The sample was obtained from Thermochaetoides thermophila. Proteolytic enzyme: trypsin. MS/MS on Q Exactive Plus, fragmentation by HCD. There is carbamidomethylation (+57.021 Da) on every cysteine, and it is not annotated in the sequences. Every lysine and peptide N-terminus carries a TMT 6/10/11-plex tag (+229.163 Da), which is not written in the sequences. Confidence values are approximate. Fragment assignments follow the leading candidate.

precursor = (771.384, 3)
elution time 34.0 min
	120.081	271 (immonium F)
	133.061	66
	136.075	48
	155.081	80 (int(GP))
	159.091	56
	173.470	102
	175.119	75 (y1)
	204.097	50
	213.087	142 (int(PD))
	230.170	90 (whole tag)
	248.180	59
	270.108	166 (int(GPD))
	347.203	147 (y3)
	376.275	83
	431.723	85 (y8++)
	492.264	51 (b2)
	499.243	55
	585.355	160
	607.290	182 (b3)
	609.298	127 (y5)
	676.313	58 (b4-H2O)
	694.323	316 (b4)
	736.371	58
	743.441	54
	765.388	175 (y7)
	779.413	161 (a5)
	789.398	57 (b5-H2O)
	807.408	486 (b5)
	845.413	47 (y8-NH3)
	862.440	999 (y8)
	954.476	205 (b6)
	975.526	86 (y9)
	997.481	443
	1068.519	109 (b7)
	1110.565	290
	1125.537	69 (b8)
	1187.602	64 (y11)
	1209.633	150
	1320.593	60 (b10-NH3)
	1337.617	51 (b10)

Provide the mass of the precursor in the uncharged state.
Evaluating 3 × (m/z − 1.00728) gives 2311.130 Da.

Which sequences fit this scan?
FDDSIFNGPDLPGVFDTAR
Confidence in the match: firm, 99%

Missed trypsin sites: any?
No missed sites.

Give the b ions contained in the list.
b2, b3, b4, b5, b6, b7, b8 and b10.

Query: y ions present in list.
y1, y3, y5, y7, y8, y9 and y11.